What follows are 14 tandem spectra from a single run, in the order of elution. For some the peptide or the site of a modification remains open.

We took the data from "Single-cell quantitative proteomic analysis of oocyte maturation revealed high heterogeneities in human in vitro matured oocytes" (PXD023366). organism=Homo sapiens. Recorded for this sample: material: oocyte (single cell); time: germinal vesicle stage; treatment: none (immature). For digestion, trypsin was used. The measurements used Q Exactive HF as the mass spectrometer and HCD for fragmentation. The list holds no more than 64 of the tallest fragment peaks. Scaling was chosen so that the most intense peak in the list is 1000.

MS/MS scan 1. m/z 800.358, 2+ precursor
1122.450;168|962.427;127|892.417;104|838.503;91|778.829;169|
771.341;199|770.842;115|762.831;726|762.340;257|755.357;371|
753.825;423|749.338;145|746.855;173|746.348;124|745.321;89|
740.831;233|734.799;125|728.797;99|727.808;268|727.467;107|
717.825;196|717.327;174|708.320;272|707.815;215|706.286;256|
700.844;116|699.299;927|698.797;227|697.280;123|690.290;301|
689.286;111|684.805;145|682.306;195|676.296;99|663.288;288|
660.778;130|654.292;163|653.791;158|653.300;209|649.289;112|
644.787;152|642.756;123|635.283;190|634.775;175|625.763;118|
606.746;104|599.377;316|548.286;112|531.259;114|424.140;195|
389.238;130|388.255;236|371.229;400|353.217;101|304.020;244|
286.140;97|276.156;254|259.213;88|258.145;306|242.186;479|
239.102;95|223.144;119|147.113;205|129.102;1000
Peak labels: {"147.113": "y1+", "276.156": "y2+", "389.238": "y3+", "599.377": "y5+", "727.467": "y6+", "242.186": "b2+", "424.140": "b3+", "129.102": "y1-H2O+", "258.145": "y2-H2O+", "371.229": "y3-H2O+", "838.503": "y7-H2O+"}
Interpretation: LKEC[Carbamidomethyl]C[Carbamidomethyl]EKPLLEK, carrying an iron(III) ion in place of three protons (+52.911 Da) at an undetermined site (fairly confident)

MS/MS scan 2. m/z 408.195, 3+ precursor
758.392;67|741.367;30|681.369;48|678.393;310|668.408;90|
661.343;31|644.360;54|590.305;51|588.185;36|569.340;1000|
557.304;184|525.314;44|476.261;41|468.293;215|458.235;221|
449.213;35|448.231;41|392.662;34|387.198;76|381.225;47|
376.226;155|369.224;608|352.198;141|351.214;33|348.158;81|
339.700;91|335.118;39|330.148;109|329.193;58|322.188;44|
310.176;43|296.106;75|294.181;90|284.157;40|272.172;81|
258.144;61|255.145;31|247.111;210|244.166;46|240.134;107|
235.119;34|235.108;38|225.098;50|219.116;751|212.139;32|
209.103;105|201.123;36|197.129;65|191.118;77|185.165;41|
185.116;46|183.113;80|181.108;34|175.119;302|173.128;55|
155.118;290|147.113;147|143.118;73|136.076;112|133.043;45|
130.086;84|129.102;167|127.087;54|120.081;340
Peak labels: no ion series assigned
Interpretation: unknown

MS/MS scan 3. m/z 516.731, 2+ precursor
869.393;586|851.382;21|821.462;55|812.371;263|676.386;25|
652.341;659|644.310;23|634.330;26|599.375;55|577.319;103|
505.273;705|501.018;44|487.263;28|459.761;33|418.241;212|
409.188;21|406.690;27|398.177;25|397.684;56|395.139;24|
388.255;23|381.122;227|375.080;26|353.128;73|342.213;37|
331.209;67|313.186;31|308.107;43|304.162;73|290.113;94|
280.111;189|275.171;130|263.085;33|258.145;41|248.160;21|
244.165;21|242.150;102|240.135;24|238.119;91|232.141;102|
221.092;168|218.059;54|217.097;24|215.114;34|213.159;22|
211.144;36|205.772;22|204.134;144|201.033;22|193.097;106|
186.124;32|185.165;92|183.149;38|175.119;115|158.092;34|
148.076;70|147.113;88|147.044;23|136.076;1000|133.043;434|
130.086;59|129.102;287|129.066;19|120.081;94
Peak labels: {"175.119": "y1+", "232.141": "y2+", "331.209": "y3+", "418.241": "y4+", "505.273": "y5+", "652.341": "y6+", "812.371": "y7+", "406.690": "y7++", "869.393": "y8+", "221.092": "b2+", "381.122": "b3+", "158.092": "y1-NH3+", "215.114": "y2-NH3+", "487.263": "y5-H2O+", "634.330": "y6-H2O+", "397.684": "y7-H2O++", "398.177": "y7-NH3++", "851.382": "y8-H2O+", "193.097": "a2+", "353.128": "a3+", "218.059": "int GC[Carbamidomethyl]", "280.111": "int C[Carbamidomethyl]F-CO", "308.107": "int C[Carbamidomethyl]F", "395.139": "int C[Carbamidomethyl]FS", "120.081": "Imm-F", "133.043": "Imm-C(cam)", "136.076": "Imm-Y"}
Interpretation: YGC[Carbamidomethyl]FSSVGR (confident)

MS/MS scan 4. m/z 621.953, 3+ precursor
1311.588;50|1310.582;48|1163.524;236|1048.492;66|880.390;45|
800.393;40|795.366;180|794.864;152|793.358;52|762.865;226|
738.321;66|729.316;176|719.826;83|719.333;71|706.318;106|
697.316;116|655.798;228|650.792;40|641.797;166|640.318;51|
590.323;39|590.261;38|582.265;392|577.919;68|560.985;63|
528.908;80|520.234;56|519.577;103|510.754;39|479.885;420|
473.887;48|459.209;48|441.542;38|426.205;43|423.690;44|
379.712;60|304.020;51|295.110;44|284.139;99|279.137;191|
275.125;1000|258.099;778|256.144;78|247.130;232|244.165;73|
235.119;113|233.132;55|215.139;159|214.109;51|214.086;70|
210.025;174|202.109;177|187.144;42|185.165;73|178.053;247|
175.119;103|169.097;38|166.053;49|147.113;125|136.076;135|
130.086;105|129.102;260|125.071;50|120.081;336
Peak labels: {"279.137": "y2+", "426.205": "y3+", "794.864": "y13++", "275.125": "b2+", "215.139": "y2-CH4SO+", "762.865": "y13-CH4SO++", "247.130": "a2+", "640.318": "int PWAER", "120.081": "Imm-F", "795.366": "y13++ iso1"}
Interpretation: HHPWAERPSSHDFM[Oxidation]I selected as M+1 (tentative)

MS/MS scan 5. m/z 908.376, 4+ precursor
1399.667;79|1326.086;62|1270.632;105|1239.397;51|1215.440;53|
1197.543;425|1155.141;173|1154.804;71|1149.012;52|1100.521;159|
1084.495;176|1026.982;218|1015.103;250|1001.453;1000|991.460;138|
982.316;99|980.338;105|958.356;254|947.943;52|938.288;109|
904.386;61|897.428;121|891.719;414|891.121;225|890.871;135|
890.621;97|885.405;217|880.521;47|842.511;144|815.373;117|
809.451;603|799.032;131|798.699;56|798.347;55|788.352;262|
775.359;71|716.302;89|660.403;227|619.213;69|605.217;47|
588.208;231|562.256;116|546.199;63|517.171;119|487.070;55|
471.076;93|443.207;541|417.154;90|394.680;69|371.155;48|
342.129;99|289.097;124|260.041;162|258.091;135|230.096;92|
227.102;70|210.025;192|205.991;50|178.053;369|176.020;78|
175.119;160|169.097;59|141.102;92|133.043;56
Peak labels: {"175.119": "y1+", "562.256": "y5+", "788.352": "y7+", "394.680": "y7++", "885.405": "y8+", "443.207": "y8++", "897.428": "y17++", "947.943": "y18++", "991.460": "y19++", "1026.982": "y20++", "1084.495": "y21++", "1149.012": "y22++", "1197.543": "y23++", "798.699": "y23+++", "1326.086": "y25++", "1015.103": "y29+++", "1154.804": "y33+++", "890.621": "y34++++", "169.097": "b2+", "588.208": "b6+", "980.338": "b10+", "141.102": "a2+", "342.129": "int PED", "371.155": "int DPGT", "517.171": "int PGSC[Carbamidomethyl]D", "133.043": "Imm-C(cam)", "799.032": "y23+++ iso1", "890.871": "y34++++ iso1", "891.121": "y34++++ iso2", "1155.141": "y33+++ iso1"}
Interpretation: APGSC[Carbamidomethyl]DPGTDPC[Carbamidomethyl]PEDASTPRPPEASSSPPEGSQDR and a sodium ion in place of a proton (+21.982 Da), position not fixed by the fragments (tentative)

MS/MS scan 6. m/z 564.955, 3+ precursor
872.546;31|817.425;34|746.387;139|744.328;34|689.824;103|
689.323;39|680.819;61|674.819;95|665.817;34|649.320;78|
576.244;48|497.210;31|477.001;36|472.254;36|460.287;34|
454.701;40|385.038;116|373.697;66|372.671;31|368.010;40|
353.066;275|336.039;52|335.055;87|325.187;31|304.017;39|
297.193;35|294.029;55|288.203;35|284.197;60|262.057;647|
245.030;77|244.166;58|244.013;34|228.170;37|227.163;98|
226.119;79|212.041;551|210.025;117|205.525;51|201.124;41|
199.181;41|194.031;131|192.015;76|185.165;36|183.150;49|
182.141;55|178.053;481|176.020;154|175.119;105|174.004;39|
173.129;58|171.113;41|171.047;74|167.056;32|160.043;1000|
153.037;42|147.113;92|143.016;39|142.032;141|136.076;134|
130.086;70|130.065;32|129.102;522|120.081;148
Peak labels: {"147.113": "y1+", "746.387": "y6+", "373.697": "y6++", "817.425": "y7+", "576.244": "b6+", "129.102": "y1-H2O+", "130.086": "y1-NH3+", "744.328": "b8-H2O+"}
Interpretation: SGGM[Oxidation]QVVSLAPTC[Carbamidomethyl]LQK selected as M+1 (tentative)

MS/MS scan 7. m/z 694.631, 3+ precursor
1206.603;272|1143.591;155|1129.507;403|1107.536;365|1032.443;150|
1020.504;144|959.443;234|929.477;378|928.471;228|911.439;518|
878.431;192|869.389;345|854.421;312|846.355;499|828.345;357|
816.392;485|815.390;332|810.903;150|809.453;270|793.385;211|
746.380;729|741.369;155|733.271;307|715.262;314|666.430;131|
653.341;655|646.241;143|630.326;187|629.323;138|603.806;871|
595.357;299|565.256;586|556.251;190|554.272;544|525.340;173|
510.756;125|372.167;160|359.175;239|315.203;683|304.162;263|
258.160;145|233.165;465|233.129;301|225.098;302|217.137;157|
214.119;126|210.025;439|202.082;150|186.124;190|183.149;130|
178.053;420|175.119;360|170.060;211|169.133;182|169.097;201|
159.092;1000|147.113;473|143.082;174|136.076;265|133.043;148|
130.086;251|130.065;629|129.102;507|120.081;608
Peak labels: {"147.113": "y1+", "315.203": "y3+", "525.340": "y5+", "143.082": "b2+", "129.102": "y1-H2O+", "130.086": "y1-NH3+", "133.043": "Imm-C(cam)", "159.092": "Imm-W"}
Interpretation: AADC[Carbamidomethyl]EVEQWDSDEPIPAK with a sodium ion in place of a proton (+21.982 Da) (unlocalised) (tentative)

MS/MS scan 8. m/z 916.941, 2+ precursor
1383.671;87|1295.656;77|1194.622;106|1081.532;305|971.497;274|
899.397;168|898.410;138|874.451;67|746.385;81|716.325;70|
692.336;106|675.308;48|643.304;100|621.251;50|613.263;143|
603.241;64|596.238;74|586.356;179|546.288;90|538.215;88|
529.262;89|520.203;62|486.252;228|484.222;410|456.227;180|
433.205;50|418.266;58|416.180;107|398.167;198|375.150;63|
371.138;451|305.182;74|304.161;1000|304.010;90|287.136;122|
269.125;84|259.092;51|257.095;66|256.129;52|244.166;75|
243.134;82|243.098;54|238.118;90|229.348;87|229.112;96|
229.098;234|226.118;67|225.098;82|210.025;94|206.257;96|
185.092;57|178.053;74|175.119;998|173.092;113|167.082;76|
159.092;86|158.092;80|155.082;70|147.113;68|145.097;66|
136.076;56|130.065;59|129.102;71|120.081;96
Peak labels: {"147.113": "y1+", "244.166": "y2+", "1081.532": "y9+", "1194.622": "y10+", "1295.656": "y11+", "173.092": "b2+", "375.150": "b4+", "538.215": "b5+", "129.102": "y1-H2O+", "155.082": "b2-H2O+", "520.203": "b5-H2O+", "621.251": "b6-H2O+", "145.097": "a2+", "120.081": "Imm-F", "136.076": "Imm-Y"}
Interpretation: TASDYTLYPFSTQNPK (fairly confident)

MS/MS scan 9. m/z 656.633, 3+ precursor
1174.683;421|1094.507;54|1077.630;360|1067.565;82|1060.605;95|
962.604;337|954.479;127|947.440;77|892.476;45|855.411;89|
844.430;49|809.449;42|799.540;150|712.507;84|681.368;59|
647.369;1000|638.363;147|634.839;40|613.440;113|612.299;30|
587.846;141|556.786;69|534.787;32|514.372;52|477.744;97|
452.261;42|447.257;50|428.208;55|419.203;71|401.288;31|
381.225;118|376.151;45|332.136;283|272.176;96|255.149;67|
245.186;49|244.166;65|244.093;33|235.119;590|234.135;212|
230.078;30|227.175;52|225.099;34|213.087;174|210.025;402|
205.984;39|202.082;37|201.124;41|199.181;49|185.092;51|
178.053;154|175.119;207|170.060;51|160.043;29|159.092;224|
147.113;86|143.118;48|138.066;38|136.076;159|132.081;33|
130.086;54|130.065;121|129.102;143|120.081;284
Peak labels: {"147.113": "y1+", "381.225": "y3+", "452.261": "y4+", "681.368": "y6+", "844.430": "y7+", "947.440": "y8+", "1094.507": "y9+", "129.102": "y1-H2O+", "130.086": "y1-NH3+", "272.176": "a2+", "120.081": "Imm-F", "136.076": "Imm-Y", "159.092": "Imm-W"}
Interpretation: WLQDEMAFCYTQAPHK (fairly confident)

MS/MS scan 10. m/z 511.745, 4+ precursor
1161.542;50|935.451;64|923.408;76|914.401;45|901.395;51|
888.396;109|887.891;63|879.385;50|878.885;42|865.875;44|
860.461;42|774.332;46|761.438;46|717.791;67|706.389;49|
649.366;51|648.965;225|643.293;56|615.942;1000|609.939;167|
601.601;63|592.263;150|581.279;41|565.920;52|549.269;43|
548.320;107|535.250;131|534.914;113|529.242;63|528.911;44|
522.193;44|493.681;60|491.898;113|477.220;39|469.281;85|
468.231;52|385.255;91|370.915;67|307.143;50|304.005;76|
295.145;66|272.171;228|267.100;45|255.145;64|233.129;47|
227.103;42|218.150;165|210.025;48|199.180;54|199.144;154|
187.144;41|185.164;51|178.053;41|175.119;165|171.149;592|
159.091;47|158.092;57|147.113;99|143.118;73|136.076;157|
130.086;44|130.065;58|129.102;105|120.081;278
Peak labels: {"175.119": "y1+", "272.171": "y2+", "385.255": "y3+", "548.320": "y4+", "649.366": "y5+", "706.389": "y6+", "860.461": "y8+", "887.891": "y15++", "923.408": "y16++", "199.144": "b2+", "158.092": "y1-NH3+", "255.145": "y2-NH3+", "878.885": "y15-H2O++", "879.385": "y15-NH3++", "914.401": "y16-H2O++", "171.149": "a2+", "120.081": "Imm-F", "136.076": "Imm-Y", "159.091": "Imm-W", "888.396": "y15++ iso1"}
Interpretation: VVAGDEWLFEGPGTYIPR, carrying a potassium ion in place of a proton (+37.956 Da) at an undetermined site (fairly confident)

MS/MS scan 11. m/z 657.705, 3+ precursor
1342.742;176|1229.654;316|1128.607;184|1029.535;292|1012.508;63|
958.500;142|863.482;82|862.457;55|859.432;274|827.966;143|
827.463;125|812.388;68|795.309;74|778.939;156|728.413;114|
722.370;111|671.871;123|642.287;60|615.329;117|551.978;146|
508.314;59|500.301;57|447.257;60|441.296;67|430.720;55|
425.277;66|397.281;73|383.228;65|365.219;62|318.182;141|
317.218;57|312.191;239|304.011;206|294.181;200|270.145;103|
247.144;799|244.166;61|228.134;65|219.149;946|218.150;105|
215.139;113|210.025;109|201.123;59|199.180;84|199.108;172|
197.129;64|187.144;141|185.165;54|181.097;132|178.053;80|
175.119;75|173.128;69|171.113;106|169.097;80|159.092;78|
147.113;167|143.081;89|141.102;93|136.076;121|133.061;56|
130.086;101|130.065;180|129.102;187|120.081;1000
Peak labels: {"147.113": "y1+", "218.150": "y2+", "317.218": "y3+", "722.370": "y6+", "859.432": "y7+", "958.500": "y8+", "1029.535": "y9+", "1128.607": "y10+", "1229.654": "y11+", "615.329": "y11++", "1342.742": "y12+", "671.871": "y12++", "728.413": "y13++", "778.939": "y14++", "827.463": "y15++", "551.978": "y15+++", "247.144": "b2+", "318.182": "b3+", "129.102": "y1-H2O+", "130.086": "y1-NH3+", "201.123": "y2-NH3+", "1012.508": "y9-NH3+", "219.149": "a2+", "141.102": "int AP-CO", "169.097": "int AP", "171.113": "int VA", "181.097": "int PT-H2O", "187.144": "int TL-CO", "197.129": "int TL-H2O", "199.108": "int PT", "215.139": "int TL", "270.145": "int APT", "294.181": "int PTL-H2O", "312.191": "int PTL", "383.228": "int APTL", "425.277": "int PTLL", "120.081": "Imm-F", "827.966": "y15++ iso1"}
Interpretation: VFAPTLLTVAVHFEEVAK (confident)

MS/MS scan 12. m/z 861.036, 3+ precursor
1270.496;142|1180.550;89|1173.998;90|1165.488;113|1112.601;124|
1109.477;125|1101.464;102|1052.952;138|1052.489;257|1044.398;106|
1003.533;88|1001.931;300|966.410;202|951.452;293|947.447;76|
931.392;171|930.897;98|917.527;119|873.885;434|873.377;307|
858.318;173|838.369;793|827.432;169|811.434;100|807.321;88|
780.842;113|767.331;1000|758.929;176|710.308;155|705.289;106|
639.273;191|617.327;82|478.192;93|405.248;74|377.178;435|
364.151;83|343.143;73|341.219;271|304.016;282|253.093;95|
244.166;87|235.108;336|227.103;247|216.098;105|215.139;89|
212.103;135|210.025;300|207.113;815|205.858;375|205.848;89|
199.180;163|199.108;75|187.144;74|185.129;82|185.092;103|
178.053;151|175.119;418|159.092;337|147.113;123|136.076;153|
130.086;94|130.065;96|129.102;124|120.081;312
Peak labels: {"175.119": "y1+", "377.178": "y3+", "639.273": "y5+", "710.308": "y6+", "767.331": "y7+", "838.369": "y8+", "951.452": "y9+", "1052.489": "y10+", "1180.550": "y11+", "930.897": "y16++", "966.410": "y17++", "1001.931": "y18++", "1109.477": "y20++", "1173.998": "y21++", "235.108": "b2+", "364.151": "b3+", "478.192": "b4+", "858.318": "b8+", "1044.398": "b9+", "1270.496": "b11+", "1165.488": "y21-NH3++", "207.113": "a2+", "185.129": "int LA", "187.144": "int TL-CO", "199.108": "int PE-CO", "215.139": "int TL", "216.098": "int NT", "227.103": "int PE", "120.081": "Imm-F", "159.092": "Imm-W", "931.392": "y16++ iso1"}
Interpretation: SFENTAADWPEMQTLAGAFDSDR plus a sodium ion in place of a proton (+21.982 Da), site not determined (fairly confident)

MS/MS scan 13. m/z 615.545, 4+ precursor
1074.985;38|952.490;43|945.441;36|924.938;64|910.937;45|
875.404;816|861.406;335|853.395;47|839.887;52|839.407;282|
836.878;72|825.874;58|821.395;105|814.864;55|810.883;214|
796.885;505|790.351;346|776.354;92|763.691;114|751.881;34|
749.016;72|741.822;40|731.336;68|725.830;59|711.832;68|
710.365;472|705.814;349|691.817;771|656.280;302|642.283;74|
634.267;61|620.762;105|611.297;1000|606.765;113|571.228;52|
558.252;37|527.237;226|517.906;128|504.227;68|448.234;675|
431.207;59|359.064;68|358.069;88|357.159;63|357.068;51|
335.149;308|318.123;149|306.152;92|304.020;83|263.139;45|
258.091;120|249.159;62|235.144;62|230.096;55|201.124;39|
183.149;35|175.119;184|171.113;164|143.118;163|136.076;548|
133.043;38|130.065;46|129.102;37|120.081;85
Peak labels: no ion series assigned
Interpretation: no confident match

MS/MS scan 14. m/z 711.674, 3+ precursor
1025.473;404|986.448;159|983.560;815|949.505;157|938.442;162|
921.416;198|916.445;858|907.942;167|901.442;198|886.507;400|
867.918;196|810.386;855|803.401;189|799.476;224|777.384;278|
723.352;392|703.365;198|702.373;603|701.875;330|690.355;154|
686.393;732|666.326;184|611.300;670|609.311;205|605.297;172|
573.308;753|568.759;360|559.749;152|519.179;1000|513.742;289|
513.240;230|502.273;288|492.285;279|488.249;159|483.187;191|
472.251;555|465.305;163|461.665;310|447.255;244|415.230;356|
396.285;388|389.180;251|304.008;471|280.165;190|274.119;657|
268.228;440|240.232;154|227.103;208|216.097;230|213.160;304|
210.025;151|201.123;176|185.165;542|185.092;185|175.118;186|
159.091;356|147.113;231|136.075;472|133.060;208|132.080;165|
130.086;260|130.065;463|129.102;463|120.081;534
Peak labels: {"175.118": "y1+", "502.273": "y4+", "573.308": "y5+", "686.393": "y6+", "799.476": "y7+", "886.507": "y8+", "983.560": "y9+", "492.285": "y9++", "803.401": "y14++", "867.918": "y15++", "916.445": "y16++", "611.300": "y16+++", "907.942": "y16-NH3++", "274.119": "a2+", "159.091": "Imm-W"}
Interpretation: DWPELQDDIPSILAQAQR plus a potassium ion in place of a proton (+37.956 Da), site not determined (fairly confident)